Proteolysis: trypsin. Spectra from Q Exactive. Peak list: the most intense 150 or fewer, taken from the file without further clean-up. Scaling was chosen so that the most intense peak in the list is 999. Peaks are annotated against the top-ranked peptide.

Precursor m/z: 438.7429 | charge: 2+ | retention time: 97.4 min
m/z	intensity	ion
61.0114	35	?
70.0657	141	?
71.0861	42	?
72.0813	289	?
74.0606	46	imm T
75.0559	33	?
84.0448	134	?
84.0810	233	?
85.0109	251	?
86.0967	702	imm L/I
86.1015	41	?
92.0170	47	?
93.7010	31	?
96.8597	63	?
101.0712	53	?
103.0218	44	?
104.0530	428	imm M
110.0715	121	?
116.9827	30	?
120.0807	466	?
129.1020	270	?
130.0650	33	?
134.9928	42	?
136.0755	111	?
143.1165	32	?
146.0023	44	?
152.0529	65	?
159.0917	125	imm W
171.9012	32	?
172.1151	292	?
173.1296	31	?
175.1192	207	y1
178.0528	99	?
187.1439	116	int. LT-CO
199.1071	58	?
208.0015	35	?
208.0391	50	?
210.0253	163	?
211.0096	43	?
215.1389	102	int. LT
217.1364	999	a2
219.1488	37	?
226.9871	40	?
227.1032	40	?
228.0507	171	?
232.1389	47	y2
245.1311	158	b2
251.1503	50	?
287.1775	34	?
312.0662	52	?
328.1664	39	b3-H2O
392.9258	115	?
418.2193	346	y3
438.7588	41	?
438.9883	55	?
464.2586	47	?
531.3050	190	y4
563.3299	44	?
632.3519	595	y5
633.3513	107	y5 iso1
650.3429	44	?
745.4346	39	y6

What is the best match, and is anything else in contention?
* MLTIWGR, probability 99%